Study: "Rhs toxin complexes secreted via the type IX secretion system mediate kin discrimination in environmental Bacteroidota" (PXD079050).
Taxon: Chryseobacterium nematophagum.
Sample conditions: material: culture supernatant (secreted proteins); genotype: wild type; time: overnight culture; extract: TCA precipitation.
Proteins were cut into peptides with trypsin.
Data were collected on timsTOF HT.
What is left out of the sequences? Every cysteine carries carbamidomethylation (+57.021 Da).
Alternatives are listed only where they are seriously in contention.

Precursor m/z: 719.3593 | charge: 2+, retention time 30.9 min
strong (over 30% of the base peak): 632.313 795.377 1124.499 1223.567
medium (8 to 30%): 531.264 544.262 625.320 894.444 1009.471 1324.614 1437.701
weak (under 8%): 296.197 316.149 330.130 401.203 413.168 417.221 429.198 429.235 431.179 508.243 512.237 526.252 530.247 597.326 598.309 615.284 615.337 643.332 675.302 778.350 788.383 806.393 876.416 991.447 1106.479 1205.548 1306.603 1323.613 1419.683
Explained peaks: y3 (417.221); y4 (531.264); y5 (632.313); y6 (795.377); y7 (894.444); y8 (1009.471); y9 (1124.499); y10 (1223.567); y11 (1324.614); b4 (429.235); b5 (544.262); b6 (643.332); b7 (806.393); y5-NH3 (615.284); y6-NH3 (778.350); y9-H2O (1106.479); y10-H2O (1205.548); y11-H2O (1306.603); b3-H2O (296.197); b5-H2O (526.252); b6-H2O (625.320); b7-H2O (788.383); a6 (615.337); p (1437.701); internal TVD (316.149); internal VDD (330.130); internal VDDV (429.198); internal TVDD (431.179)
Peptide matches:
#1 LTVDDVYTNNQR [very high, 99%]
Chemical formula: C60H96N18O23
Monoisotopic mass: 1436.6896 Da
Mass error: +10.1 ppm
Explained intensity: 92%
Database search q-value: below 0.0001
Species: Chryseobacterium nematophagum
Measured neutral mass: 1436.704 Da